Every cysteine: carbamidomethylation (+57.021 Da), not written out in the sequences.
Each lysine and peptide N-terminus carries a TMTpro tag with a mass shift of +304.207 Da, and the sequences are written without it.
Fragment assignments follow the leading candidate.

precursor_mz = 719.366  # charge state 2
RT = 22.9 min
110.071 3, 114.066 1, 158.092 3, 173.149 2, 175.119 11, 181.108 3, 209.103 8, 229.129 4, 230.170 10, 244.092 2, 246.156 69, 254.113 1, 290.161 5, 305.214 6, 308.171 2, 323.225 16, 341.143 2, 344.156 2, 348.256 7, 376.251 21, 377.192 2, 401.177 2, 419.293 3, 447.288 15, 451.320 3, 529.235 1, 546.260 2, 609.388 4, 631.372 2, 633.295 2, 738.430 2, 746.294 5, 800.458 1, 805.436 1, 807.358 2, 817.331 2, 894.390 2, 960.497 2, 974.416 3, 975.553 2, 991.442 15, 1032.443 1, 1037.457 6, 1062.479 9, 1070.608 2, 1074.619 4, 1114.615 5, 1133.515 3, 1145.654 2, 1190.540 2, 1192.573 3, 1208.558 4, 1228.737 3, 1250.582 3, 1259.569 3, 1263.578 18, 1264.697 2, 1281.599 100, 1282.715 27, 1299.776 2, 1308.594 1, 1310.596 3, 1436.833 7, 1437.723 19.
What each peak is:
175.119  y1 +R
246.156  y2 +A
546.260  y6
633.295  y7 +S
807.358  y9 +SS
894.390  y10 +S
991.442  y11 +P
1062.479  y12 +A
376.251  b1 +A
447.288  b2 +A
631.372  b4 +PS
805.436  b6 +SS
1192.573  b11
158.092  y1-NH3
229.129  y2-NH3
344.156  y3-NH3
401.177  y4-NH3
529.235  y6-NH3
974.416  y11-NH3
348.256  a1
419.293  a2
1437.723  p
244.092  int(AGD)
305.214  tag ion
Proposed peptide: AAPSSSSGAGDAR, probability 99%
Calculated monoisotopic mass: 1436.7180 Da
Share of listed intensity explained: 43%
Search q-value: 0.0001
Species: Mus musculus
Order not fixed by the main ion series: G8-D11

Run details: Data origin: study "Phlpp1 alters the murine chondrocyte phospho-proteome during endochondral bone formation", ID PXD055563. Sampled organism(s): Mus musculus. Recorded for this sample: material: chondrocytes; extract: total protein (unenriched); fraction: 04. Proteolytic enzyme: trypsin. The experiment used Orbitrap Fusion Lumos as its mass spectrometer.